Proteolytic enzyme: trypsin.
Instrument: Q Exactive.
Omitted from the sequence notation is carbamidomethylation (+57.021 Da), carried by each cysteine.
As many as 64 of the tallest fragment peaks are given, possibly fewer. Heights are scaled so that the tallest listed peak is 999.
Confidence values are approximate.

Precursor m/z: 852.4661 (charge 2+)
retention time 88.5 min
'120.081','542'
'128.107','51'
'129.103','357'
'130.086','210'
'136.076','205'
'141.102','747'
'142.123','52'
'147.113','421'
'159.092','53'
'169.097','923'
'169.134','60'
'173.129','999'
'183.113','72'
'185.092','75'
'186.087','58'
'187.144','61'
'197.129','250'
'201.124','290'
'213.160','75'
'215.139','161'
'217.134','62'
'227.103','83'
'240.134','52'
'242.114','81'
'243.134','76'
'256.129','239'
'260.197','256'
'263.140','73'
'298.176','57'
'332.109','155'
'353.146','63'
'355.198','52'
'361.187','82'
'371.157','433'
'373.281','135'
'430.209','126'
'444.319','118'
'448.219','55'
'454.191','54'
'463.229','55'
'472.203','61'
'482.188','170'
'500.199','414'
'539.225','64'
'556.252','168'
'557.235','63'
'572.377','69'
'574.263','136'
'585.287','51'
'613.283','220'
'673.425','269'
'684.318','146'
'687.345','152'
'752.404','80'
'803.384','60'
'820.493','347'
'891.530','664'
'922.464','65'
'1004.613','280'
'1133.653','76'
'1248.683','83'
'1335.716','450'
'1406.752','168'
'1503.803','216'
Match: TVPASDEIAFTQALLK
Reliability: 99%
Mods: none
Molecular formula: C77H126N18O25
Calculated monoisotopic mass: 1702.9142 Da
Matched intensity: 80%
Backbone bonds with an ion: 14 of 15
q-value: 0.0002
Observed mass: 1702.918 Da
Peaks accounted for:
ion	m/z
immonium F	120.081
y_1-H2O	129.103
y_1-NH3	130.086
int. PA-CO	141.102
y_1	147.113
int. PA	169.097
int. VP-CO	169.134
a_2	173.129
b_2-H2O	183.113
int. VP	197.129
b_2	201.124
int. EI-CO	215.139
int. EI	243.134
int. PAS	256.129
y_2	260.197
b_3	298.176
int. SDE	332.109
int. VPAS	355.198
int. PASD	371.157
y_3	373.281
y_4	444.319
int. AFTQ	448.219
int. PASDE	500.199
y_5	572.377
int. PASDEI	613.283
y_6	673.425
y_14 2+	752.404
y_7	820.493
y_8	891.530
y_9	1004.613
y_10	1133.653
y_11	1248.683
y_12	1335.716
y_13	1406.752
y_14	1503.803